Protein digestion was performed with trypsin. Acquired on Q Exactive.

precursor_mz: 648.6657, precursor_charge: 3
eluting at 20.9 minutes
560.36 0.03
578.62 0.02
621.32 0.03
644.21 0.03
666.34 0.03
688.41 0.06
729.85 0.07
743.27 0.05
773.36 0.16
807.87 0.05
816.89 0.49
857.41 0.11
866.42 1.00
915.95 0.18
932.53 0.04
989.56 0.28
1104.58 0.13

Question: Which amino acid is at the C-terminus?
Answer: Arginine (R).

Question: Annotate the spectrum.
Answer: y5 = 560.36, y7 = 688.41, y9 = 932.53, y10 = 989.56, y11 = 1104.58, y12++ = 621.32, y14++ = 729.85, y15++ = 773.36, y16++ = 816.89, y17++ = 866.42, y18++ = 915.95, y16-H2O++ = 807.87, y17-H2O++ = 857.41

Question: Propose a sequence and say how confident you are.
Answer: IVVSSC(+57.02)GHDGPFGATGVKR [almost certain, 99%]

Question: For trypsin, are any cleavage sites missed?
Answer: missed=1; after K18.

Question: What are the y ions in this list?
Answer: y5, y7, y9, y10, y11, y12, y14, y15, y16, y17 and y18.

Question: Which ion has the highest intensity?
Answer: m/z 866.42 represents y17++, namely the last 17 residues (VSSCGHDGPFGATGVKR), charge 2+.